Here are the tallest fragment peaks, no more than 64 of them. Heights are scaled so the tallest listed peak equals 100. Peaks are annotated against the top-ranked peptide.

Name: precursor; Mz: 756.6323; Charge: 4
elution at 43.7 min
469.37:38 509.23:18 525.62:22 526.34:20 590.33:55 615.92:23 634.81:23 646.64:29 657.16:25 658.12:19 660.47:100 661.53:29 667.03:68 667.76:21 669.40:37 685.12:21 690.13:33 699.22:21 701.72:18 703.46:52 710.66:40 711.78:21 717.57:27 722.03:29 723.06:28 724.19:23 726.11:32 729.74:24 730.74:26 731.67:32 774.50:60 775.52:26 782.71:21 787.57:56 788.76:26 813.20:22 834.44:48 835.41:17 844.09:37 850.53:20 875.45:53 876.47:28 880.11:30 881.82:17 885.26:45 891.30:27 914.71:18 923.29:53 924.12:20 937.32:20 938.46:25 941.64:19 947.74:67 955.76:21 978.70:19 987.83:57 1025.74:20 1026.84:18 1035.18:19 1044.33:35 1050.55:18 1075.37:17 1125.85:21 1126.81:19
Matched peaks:
509.23: y4
703.46: y6
875.45: y8
667.03: y12++
787.57: y14++
844.09: y15++
923.29: y17++
987.83: y18++
1044.33: y19++
834.44: y22+++
880.11: y23+++
469.37: b8++
1050.55: b9
590.33: b10++
669.40: b12++
726.11: b13++
782.71: b14++
1025.74: b18++
1075.37: b19++
774.50: y7 or b7
1125.85: y20++ or b20++
876.47: y8 M+1
Peptide matches:
- ALSDHHIYLEGTLLKPNM[Oxidation]VTAGHSC[Propionamide]TK (favoured)
Observed mass: 3022.500 Da

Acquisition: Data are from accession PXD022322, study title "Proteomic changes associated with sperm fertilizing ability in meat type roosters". The sample analysed here came from Gallus gallus. Sample conditions: material: spermatozoa. The enzyme used for digestion was trypsin. Instrument for these spectra: LTQ Orbitrap Velos. MS2 resolution: low (0.5 m/z tolerance).